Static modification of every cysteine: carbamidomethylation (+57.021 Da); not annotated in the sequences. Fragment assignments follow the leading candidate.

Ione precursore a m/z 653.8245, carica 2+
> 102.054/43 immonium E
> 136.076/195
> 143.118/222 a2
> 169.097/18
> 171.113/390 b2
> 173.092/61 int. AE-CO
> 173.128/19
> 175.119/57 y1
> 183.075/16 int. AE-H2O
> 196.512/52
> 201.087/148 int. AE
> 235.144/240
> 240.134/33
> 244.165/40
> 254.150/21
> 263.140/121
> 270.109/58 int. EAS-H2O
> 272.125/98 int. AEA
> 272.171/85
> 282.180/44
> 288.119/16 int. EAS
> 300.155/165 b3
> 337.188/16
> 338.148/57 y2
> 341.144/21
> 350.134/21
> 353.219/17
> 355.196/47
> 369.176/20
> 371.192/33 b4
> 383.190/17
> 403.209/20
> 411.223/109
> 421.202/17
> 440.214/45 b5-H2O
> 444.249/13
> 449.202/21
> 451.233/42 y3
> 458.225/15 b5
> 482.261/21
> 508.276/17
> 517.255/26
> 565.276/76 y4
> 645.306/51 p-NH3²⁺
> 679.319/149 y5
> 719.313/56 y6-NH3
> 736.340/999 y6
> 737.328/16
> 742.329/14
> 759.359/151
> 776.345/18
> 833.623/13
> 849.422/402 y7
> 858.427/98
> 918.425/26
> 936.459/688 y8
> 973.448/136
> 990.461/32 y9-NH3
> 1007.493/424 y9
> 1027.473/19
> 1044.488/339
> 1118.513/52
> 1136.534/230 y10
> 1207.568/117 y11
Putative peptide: VAEASLGNNLM[Dioxidation]R, 90%
Error: -0.2 ppm; Intensity explained: 69%; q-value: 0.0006; Protein match: Vesicular-fusion protein SEC17 (SMACR_02395, A0A8S8ZJ07); Precursor neutral mass: 1305.634 Da

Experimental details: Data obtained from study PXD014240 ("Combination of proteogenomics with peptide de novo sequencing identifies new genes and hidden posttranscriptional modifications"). Sample species: Sordaria macrospora. The sample: strain: R19027 (wild type); genotype: wild type; genome: PRJNA391581; material: mycelium; time: 7 days; medium: BMM liquid medium; method: trypsin digestion, pH 8. Peptides were produced with trypsin as the protease.